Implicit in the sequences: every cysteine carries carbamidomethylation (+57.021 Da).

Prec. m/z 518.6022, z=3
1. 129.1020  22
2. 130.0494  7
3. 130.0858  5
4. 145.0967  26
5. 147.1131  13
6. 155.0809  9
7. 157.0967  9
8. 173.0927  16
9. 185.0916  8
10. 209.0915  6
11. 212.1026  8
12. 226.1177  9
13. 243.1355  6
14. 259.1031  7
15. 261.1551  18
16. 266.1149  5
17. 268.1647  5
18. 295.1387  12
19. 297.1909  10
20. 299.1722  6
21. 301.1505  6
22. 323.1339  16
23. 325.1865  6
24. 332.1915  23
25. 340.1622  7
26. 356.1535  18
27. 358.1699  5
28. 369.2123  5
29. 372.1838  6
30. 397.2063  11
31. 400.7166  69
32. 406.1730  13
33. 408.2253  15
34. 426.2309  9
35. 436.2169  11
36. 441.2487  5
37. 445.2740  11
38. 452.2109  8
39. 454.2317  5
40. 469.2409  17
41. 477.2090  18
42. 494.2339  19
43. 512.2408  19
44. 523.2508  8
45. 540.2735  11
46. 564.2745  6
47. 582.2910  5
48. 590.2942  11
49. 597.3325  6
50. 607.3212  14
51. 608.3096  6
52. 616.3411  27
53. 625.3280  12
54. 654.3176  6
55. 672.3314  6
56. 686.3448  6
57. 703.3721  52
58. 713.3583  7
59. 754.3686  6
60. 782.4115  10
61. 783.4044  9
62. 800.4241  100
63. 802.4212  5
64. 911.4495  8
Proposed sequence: TAQGPGLEPSGNIANK (confidence 0.99)
Modifications: none
Chemical formula: C65H108N20O24
Monoisotopic mass: 1552.7845 Da
Species: Homo sapiens
Observed mass: 1552.785 Da
Peptide ends: one end was not made by the enzyme
Interpreted peaks:
147.11 → y1 +K
261.16 → y2 +N
332.19 → y3 +A
445.27 → y4 +I
616.34 → y6 +GN
703.37 → y7 +S
800.42 → y8 +P
400.72 → y8++
173.09 → b2 +TA
301.15 → b3 +Q
358.17 → b4 +G
512.24 → b6 +PG
625.33 → b7 +L
754.37 → b8 +E
129.10 → y1-H2O
130.09 → y1-NH3
686.34 → y7-NH3
782.41 → y8-H2O
783.40 → y8-NH3
911.45 → y9-H2O
590.29 → y12-NH3++
155.08 → b2-H2O
340.16 → b4-H2O
494.23 → b6-H2O
607.32 → b7-H2O
608.31 → b7-NH3
145.10 → a2
597.33 → a7
157.10 → int(PS-CO)
185.09 → int(PS)
212.10 → int(GPG)
243.14 → int(LE)
259.10 → int(SGN)
268.16 → int(PGL)
299.17 → int(NIA)
325.19 → int(GPGL)
356.15 → int(PSGN)
372.18 → int(SGNI)
397.21 → int(PGLE)
469.24 → int(PSGNI)
540.27 → int(PSGNIA)

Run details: The sample analysed here came from Homo sapiens. Recorded for this sample: material: L-PRF conditioned medium; extract: conditioned medium, 3 kDa ultrafiltration. Proteolytic enzyme: trypsin. Which instrument and fragmentation? LTQ Orbitrap Elite and HCD.